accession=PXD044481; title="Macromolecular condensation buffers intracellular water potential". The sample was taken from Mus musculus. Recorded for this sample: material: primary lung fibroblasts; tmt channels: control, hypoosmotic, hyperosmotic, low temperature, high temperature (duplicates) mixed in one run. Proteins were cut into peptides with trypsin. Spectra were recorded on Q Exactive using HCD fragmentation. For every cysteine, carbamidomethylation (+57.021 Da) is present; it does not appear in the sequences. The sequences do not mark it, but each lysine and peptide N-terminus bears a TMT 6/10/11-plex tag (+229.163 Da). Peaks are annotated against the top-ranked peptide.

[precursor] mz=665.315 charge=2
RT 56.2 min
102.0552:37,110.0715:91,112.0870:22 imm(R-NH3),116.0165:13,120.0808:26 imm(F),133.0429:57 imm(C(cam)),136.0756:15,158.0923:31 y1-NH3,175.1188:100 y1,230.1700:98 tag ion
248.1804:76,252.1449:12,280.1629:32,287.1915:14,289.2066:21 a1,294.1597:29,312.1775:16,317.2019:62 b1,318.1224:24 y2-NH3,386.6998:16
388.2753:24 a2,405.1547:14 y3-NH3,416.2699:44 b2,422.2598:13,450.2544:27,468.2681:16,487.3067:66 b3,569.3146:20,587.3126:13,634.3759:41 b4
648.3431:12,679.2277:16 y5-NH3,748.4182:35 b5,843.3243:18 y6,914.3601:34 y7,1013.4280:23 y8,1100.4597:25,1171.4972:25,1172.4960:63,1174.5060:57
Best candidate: SVAFNCSCR
Confidence in the match: almost certain
Theoretical neutral mass: 1328.6168 Da
Bonds covered: 6 of 8
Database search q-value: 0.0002
Protein match: Signal-induced proliferation-associated 1-like protein 1 (Sipa1l1, Q8C0T5)